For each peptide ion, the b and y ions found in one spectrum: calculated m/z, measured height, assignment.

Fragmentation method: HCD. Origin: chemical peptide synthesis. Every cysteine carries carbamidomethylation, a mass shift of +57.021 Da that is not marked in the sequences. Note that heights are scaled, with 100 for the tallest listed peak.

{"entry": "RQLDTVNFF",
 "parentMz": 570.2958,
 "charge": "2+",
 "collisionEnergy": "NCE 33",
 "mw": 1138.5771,
 "mass": [974.505,827.437,713.394,614.326,513.278,487.756,398.251,357.201,313.155,307.666,285.167,166.086],
 "int": [13,100,34,40,22,7,6,2,18,3,2,16],
 "label": ["b8+","b7+","b6+","b5+","b4+","b8++","b3+","b6++","y2+","b5++","b2+","y1+"]}

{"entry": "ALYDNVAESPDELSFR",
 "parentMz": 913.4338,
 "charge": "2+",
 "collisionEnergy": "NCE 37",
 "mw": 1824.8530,
 "mass": [1641.739,1478.676,1363.649,1249.606,1150.537,1079.500,950.458,863.426,766.373,676.330,651.346,577.262,522.303,463.219,409.219,348.192,322.187,185.128,175.119],
 "int": [2,9,12,15,100,33,57,40,6,6,69,5,30,10,20,5,10,29,33],
 "label": ["y14+","y13+","y12+","y11+","y10+","y9+","y8+","y7+","y6+","b6+","y5+","b5+","y4+","b4+","y3+","b3+","y2+","b2+","y1+"]}

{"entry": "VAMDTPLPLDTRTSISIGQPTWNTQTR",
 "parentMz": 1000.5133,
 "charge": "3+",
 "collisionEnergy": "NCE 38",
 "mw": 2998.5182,
 "mass": [1689.855,1588.808,1501.776,1388.692,1349.693,1301.660,1241.656,1188.576,1154.576,1136.588,1131.554,1031.519,1003.496,974.006,923.482,906.443,805.395,728.365,619.316,518.228,505.273,502.251,417.180,404.225,302.153,276.167,175.119,171.113],
 "int": [5,10,5,19,3,8,36,36,3,27,7,7,93,100,4,21,28,7,25,5,19,4,13,13,5,16,80,88],
 "label": ["y15+","y14+","y13+","y12+","y24++","y11+","y22++","y10+","b11+","y20++","y9+","y18++","y8+","y17++","y16++","y7+","y6+","b7+","y5+","b5+","y4+","y8++","b4+","y3+","b3+","y2+","y1+","b2+"]}

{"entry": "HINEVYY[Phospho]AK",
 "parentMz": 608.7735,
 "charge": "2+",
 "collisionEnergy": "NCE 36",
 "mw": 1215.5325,
 "mass": [1079.481,1070.434,966.397,852.354,756.367,723.311,624.243,593.304,494.236,461.180,365.193,297.156,251.150,218.150,147.113],
 "int": [18,2,52,9,29,31,88,31,30,91,8,1,100,32,31],
 "label": ["y8+","b8+","y7+","y6+","b6+","y5+","y4+","b5+","b4+","y3+","b3+","b5++","b2+","y2+","y1+"]}

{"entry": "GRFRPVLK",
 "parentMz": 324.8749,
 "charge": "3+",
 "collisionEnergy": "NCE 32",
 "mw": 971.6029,
 "mass": [713.421,614.352,517.299,456.318,413.756,380.247,361.198,359.265,357.214,307.680,260.197,259.153,214.130,147.113],
 "int": [19,18,11,10,9,5,10,5,100,68,18,80,41,43],
 "label": ["b6+","b5+","b4+","y4+","b7++","y6++","b3+","y3+","b6++","b5++","y2+","b4++","b2+","y1+"]}

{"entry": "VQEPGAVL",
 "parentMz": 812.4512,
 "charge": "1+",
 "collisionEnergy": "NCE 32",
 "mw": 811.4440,
 "mass": [681.357,585.324,582.288,456.282,454.230,359.229,357.177,231.170,228.134],
 "int": [13,5,18,100,9,3,15,6,28],
 "label": ["b7+","y6+","b6+","y5+","b4+","y4+","b3+","y2+","b2+"]}

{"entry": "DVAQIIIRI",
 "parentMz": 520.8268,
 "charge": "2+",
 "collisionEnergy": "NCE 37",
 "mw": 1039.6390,
 "mass": [826.551,755.514,627.455,514.371,414.198,401.287,288.203,286.140,215.103,132.102],
 "int": [97,55,100,99,10,33,21,17,80,11],
 "label": ["y7+","y6+","y5+","y4+","b4+","y3+","y2+","b3+","b2+","y1+"]}

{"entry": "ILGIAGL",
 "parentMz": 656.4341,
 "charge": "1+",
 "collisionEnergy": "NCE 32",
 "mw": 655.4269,
 "mass": [525.340,468.318,430.266,397.281,284.197,260.160,227.175,189.123,132.102],
 "int": [6,7,4,12,100,20,30,6,5],
 "label": ["b6+","b5+","y5+","b4+","b3+","y3+","b2+","y2+","y1+"]}

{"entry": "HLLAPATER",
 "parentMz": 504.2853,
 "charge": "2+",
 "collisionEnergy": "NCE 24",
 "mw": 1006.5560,
 "mass": [870.504,833.452,757.420,644.336,573.299,476.246,435.271,364.234,251.150,175.119],
 "int": [24,2,100,27,25,1,14,13,72,3],
 "label": ["y8+","b8+","y7+","y6+","y5+","y4+","b4+","b3+","b2+","y1+"]}

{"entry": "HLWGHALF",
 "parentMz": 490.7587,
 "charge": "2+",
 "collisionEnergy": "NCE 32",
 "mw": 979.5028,
 "mass": [843.451,730.367,702.347,631.310,544.288,494.251,437.230,422.229,408.219,351.677,316.159,279.170,251.150,166.086],
 "int": [3,3,14,12,2,11,2,2,3,48,100,7,15,5],
 "label": ["y7+","y6+","b6+","b5+","y5+","b4+","b3+","y7++","b7++","b6++","b5++","y2+","b2+","y1+"]}

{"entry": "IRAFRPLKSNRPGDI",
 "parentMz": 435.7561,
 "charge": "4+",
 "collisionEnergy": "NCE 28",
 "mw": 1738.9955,
 "mass": [758.379,671.347,557.304,548.809,542.978,536.974,498.632,491.819,479.625,447.274,427.772,401.203,357.226,322.703,247.129,132.102],
 "int": [2,2,2,2,19,100,8,9,1,15,5,5,3,5,2,15],
 "label": ["y7+","y6+","y5+","y10++","y14+++","b14+++","b13+++","b8++","b12+++","b11+++","b7++","y4+","b9+++","b5++","y2+","y1+"]}

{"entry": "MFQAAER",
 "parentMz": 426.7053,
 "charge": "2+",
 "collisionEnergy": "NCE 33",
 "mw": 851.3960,
 "mass": [721.363,574.294,446.236,407.175,375.199,361.185,304.162,279.116,175.119],
 "int": [55,100,62,4,20,2,5,10,44],
 "label": ["y6+","y5+","y4+","b3+","y3+","y6++","y2+","b2+","y1+"]}